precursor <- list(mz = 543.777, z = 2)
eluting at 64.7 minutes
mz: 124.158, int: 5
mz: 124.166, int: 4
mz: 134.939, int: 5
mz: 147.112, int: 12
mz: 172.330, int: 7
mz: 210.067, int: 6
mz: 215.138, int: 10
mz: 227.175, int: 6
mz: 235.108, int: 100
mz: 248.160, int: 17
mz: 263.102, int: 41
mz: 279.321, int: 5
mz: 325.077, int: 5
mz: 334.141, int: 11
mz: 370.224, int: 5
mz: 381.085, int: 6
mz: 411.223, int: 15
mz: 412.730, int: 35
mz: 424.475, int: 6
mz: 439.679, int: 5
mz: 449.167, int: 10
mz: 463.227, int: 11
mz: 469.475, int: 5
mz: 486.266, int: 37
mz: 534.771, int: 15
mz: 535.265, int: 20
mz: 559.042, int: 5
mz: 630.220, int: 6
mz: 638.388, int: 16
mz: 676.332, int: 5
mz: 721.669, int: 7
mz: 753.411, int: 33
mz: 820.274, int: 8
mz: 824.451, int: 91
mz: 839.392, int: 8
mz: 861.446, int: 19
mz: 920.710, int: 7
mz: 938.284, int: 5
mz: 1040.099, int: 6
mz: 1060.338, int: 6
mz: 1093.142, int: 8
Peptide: DFADKVYTK
Chance of being right: 99%
Mods: none
Elemental formula: C50H75N11O16
Monoisotopic mass: 1085.5393 Da
Bond coverage: 7 of 8
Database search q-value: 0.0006
From protein: Cytochrome b-c1 complex subunit 2, mitochondrial (QCR2, P07257)
Protein's organism: Saccharomyces cerevisiae
Observed mass: 1085.539 Da
Identified fragments: 235.11 [a2+], 824.45 [y7+], 263.10 [b2+], 486.27 [y8++], 412.73 [y7++], 753.41 [y6+], 535.27 [precursor-NH3++], 248.16 [y2+], 638.39 [y5+], 534.77 [precursor-H2O++], 411.22 [y3+], 147.11 [y1+], 334.14 [b3+], 449.17 [b4+], 839.39 [b7+], 676.33 [b6+]

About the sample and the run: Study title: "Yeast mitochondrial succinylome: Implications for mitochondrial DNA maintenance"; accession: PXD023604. The material is from Saccharomyces cerevisiae. The sample: material: mitochondria (mitoplasts); genotype: wild type; extract: anti-succinyllysine enrichment. Protease used: trypsin. Run on LTQ Orbitrap Elite, fragmented with HCD.